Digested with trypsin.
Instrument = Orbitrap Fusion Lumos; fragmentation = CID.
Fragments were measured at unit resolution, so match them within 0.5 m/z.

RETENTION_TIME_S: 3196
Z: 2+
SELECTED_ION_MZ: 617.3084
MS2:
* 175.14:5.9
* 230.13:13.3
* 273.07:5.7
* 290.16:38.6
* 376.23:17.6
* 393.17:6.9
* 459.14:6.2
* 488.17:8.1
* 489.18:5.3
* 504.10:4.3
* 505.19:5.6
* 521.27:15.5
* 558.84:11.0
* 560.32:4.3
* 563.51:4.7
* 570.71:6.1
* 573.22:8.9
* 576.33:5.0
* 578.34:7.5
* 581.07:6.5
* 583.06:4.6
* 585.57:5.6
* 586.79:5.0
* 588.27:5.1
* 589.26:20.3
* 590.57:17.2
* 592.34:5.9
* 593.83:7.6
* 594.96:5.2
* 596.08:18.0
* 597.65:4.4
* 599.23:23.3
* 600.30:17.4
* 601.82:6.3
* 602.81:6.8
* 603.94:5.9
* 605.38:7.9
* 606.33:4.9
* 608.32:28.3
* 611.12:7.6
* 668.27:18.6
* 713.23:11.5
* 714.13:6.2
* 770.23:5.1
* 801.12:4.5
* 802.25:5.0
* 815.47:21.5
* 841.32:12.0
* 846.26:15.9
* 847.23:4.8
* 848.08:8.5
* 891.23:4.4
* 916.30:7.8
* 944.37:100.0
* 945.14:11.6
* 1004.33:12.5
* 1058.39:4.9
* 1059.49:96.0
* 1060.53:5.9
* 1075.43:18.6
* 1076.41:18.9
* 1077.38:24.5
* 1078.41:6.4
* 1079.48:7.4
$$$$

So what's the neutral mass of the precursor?
From (m/z − 1.00728) × 2 we get 1232.602 Da.

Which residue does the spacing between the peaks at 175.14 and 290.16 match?
The residue mass of aspartate (D) is 115.03, which matches the gap of 115.02.

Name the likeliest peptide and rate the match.
#1 [+229.1629]-YQFFEDR - 95%

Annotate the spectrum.
175.14 → y1
273.07 → y2-NH3
290.16 → y2
393.17 → b1
504.10 → b2-NH3
521.27 → b2
608.32 → p-H2O++
668.27 → b3
713.23 → y5
714.13 → y5 M+1
815.47 → b4
841.32 → y6
944.37 → b5
1059.49 → b6
1060.53 → b6 M+1

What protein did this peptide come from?
UDP-glucose ceramide glucosyltransferase-like 1 (A0A480YR63), residues 637 to 643 (other genes whose proteins hold it: 3).

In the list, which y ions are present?
y1, y2, y5 and y6.

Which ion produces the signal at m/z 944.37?
The signal at m/z 944.37 corresponds to b5, namely the first 5 residues (YQFFE), charge 1+.

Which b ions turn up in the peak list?
b1, b2, b3, b4, b5 and b6.